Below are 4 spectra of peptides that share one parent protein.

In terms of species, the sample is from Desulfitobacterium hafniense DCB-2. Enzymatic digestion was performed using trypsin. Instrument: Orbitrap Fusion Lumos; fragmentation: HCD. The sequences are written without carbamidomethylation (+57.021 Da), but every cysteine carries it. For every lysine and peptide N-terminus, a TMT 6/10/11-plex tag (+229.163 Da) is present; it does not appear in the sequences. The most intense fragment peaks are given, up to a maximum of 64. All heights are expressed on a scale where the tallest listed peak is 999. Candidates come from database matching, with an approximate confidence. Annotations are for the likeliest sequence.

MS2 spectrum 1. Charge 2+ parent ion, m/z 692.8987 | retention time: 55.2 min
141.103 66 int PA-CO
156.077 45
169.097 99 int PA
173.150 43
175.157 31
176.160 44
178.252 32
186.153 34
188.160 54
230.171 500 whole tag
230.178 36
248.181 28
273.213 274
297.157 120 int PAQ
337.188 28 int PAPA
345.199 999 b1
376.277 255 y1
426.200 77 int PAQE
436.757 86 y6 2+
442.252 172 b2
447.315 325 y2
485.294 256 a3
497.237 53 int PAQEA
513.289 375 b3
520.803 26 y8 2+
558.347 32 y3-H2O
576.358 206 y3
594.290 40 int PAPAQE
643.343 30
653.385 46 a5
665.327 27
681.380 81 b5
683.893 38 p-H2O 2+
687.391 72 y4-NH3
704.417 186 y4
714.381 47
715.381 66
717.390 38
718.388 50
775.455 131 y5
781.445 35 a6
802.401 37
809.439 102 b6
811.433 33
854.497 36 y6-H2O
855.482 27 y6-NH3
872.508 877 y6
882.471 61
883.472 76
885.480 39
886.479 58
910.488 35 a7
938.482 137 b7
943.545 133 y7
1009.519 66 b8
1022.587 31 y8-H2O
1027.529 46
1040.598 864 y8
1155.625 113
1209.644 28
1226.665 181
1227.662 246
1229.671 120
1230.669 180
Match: DPAPAQEAK
ID confidence: high
Runners-up: -

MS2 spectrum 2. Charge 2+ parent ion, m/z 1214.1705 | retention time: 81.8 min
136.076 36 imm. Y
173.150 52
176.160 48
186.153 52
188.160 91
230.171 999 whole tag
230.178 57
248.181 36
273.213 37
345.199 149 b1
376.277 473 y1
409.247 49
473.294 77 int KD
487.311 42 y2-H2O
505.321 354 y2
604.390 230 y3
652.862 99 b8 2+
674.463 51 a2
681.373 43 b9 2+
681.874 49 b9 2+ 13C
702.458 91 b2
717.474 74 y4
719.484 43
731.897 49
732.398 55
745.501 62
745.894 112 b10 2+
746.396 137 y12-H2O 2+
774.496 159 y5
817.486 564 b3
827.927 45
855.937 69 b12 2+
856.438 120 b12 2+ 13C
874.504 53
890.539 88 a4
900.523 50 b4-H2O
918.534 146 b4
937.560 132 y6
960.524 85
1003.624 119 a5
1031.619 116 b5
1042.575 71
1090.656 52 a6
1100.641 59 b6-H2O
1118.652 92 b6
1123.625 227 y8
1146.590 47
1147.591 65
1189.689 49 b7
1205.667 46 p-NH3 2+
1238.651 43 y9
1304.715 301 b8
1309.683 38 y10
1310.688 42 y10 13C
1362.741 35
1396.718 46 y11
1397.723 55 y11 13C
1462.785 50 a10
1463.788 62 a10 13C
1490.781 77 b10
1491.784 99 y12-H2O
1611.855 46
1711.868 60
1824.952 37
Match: DKDTLSADGEYGLVEK
ID confidence: high
Runners-up: -

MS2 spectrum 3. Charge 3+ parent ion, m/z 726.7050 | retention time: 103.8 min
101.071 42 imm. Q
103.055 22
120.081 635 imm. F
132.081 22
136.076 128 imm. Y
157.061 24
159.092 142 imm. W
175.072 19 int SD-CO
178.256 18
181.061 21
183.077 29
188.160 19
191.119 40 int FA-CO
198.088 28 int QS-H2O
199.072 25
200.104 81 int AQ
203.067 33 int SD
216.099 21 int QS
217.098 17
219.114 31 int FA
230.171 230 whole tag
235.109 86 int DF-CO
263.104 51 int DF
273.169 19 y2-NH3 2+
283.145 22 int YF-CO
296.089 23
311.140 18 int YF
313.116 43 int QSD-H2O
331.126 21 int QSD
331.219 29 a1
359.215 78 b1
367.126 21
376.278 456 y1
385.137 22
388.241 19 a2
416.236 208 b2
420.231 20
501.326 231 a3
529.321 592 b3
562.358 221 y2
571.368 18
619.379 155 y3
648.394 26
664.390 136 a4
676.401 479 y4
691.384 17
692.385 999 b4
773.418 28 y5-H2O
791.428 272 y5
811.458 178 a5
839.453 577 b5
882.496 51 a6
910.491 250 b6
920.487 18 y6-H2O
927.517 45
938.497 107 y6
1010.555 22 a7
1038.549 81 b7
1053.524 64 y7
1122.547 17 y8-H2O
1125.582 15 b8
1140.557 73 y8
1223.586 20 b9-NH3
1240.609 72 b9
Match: EGIYFAQSDFDGGWK
ID confidence: high
Runners-up: -

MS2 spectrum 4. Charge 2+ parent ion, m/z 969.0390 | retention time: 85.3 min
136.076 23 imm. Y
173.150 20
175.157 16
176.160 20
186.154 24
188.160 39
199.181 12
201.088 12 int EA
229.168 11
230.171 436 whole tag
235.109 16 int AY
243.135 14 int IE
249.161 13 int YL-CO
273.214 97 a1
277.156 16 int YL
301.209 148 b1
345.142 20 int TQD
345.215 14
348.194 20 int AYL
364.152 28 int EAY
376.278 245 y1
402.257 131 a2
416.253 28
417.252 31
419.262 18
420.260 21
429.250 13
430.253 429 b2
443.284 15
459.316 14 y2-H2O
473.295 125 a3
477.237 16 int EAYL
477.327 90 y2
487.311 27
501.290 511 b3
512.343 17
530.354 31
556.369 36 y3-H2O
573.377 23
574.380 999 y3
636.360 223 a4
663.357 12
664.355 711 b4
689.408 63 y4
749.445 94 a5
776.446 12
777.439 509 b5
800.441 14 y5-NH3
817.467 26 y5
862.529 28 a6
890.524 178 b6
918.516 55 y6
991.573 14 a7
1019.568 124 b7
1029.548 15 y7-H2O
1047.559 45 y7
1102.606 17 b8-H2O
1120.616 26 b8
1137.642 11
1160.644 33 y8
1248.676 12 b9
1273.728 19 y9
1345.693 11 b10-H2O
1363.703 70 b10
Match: AEAYLIETQDPTK
ID confidence: high
Runners-up: -

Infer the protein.
Major membrane immunogen, membrane-anchored lipoprotein (Dhaf_1503, B8FP30).

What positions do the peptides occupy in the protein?
DPAPAQEAK (35-43), EGIYFAQSDFDGGWK (46-60), AEAYLIETQDPTK (116-128), DKDTLSADGEYGLVEK (214-229).

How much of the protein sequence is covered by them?
They account for 53 of the protein's 415 residues (13%).